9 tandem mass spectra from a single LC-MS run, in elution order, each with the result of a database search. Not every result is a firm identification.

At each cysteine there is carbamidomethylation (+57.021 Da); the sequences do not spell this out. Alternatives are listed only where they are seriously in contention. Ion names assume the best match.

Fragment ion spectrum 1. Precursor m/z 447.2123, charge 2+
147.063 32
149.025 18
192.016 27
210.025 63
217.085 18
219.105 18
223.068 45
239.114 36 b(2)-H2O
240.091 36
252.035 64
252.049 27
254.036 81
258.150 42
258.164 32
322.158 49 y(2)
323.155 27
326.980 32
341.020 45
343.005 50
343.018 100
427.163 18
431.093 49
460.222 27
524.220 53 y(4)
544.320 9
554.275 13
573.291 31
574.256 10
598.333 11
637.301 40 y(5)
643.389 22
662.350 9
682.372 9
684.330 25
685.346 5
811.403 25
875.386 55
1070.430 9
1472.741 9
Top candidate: QQLSDM[+15.9949]R
Estimated confidence: 90%

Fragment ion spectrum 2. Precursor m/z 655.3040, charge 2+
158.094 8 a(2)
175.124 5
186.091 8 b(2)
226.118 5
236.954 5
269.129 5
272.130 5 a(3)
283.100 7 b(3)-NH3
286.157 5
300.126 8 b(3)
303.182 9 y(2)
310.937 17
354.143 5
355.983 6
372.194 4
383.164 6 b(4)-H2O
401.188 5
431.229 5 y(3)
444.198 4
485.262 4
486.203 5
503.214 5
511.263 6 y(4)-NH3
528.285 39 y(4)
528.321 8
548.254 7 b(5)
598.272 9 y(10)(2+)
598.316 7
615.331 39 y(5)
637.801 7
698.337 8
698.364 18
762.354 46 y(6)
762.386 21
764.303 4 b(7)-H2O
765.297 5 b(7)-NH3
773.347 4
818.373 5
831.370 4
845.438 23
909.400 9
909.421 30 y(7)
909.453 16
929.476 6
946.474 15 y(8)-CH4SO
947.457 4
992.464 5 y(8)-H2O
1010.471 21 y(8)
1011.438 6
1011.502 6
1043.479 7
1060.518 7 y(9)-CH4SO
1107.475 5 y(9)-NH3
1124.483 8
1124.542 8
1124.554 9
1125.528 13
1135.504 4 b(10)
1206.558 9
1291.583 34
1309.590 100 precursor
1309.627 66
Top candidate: NANTFM[+15.9949]SPQQR
Estimated confidence: 99%

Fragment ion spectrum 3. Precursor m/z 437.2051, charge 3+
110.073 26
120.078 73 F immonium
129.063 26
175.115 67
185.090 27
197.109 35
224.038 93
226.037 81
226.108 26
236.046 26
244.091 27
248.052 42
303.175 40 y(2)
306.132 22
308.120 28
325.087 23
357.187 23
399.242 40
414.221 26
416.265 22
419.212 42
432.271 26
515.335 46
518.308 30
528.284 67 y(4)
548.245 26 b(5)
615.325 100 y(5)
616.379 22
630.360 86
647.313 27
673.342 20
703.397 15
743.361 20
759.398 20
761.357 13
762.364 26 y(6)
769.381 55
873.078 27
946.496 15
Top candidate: NANTFM[+15.9949]SPQQR
Estimated confidence: 90%

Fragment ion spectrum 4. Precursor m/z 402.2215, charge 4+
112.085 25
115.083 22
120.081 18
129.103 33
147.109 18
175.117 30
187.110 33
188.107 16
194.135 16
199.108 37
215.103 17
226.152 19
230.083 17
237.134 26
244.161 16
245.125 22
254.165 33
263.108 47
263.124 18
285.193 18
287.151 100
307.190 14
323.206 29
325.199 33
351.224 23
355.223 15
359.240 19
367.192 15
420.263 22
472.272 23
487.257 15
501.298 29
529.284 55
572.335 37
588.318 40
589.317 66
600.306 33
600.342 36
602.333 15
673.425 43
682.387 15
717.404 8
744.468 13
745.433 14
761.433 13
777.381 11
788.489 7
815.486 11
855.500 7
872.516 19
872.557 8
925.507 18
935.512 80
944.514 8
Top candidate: no peptide assigned

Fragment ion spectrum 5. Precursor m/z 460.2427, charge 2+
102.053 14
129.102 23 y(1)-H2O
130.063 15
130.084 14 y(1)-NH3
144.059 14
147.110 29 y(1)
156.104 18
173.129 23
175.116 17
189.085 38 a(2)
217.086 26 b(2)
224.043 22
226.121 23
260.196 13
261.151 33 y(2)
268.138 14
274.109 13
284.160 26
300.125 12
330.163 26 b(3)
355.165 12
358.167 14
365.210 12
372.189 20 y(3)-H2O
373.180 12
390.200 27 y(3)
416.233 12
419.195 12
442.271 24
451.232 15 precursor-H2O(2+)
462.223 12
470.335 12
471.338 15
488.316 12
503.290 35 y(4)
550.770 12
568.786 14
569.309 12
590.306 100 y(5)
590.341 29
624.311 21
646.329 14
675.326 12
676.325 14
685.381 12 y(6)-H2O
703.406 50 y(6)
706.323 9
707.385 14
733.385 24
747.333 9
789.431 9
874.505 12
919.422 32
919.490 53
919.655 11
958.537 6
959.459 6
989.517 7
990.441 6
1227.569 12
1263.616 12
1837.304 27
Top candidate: DTISIENK
Estimated confidence: 99%

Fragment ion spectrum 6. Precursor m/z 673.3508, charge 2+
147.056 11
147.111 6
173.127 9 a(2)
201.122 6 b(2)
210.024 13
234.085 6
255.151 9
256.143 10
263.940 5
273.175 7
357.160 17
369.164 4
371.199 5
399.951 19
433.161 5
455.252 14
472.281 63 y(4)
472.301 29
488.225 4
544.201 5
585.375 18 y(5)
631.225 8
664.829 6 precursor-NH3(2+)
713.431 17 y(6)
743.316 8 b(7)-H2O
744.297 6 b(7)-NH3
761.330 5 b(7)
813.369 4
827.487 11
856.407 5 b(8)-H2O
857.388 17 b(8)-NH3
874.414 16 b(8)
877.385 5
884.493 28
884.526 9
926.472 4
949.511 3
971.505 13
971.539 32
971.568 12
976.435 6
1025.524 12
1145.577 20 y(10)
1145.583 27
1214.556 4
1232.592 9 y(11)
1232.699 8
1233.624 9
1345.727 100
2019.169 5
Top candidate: ISCGSQQIPVTR
Estimated confidence: 90%

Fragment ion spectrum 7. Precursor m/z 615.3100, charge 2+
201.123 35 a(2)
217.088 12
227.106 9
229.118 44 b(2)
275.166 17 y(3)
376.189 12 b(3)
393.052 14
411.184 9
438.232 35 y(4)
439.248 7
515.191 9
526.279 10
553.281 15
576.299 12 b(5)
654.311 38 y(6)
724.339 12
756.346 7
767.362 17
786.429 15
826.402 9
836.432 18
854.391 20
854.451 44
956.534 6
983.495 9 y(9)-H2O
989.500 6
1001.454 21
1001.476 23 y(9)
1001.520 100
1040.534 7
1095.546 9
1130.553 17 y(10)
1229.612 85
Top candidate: VEFSLTDYGAK
Estimated confidence: 99%

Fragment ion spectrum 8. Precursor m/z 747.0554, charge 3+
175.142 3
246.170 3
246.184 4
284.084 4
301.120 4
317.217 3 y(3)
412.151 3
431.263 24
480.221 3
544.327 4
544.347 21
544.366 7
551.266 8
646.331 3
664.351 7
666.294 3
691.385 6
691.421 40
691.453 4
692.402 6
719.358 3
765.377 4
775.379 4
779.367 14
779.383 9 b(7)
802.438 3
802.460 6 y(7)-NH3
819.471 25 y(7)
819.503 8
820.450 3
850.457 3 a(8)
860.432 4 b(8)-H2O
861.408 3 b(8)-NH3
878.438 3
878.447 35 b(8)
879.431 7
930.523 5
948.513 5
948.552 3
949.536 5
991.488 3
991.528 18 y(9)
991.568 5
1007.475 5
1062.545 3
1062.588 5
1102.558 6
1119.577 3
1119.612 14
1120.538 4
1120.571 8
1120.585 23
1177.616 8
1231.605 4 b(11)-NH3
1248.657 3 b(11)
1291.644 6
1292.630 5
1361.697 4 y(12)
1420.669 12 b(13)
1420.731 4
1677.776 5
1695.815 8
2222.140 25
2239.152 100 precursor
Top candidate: NKDGHINVQELGDVM[+15.9949]KQLGK
Estimated confidence: 65%

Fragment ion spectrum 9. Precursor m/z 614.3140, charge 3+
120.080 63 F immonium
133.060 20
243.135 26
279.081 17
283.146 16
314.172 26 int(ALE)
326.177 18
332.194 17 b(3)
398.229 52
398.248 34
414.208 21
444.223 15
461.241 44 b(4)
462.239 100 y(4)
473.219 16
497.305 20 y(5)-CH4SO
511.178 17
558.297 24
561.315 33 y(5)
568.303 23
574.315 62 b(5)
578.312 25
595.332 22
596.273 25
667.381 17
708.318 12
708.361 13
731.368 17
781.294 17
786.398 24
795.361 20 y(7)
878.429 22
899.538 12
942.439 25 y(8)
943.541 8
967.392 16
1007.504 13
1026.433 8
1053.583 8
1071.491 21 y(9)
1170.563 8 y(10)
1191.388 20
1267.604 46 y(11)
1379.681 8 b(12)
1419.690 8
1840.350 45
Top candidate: FALEIPVEFSM[+15.9949]VPM[+15.9949]AK
Estimated confidence: 99%

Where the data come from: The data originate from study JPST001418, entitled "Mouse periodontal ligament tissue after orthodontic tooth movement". Material from Mus musculus was analysed. Conditions of this sample: strain: C57BL/6J; material: periodontal ligament, mesial side (compression); treatment: orthodontic tooth movement (Ni-Ti coil spring, 25 gf); time: 14 days. The enzyme used for digestion was trypsin. Measured on TripleTOF 5600.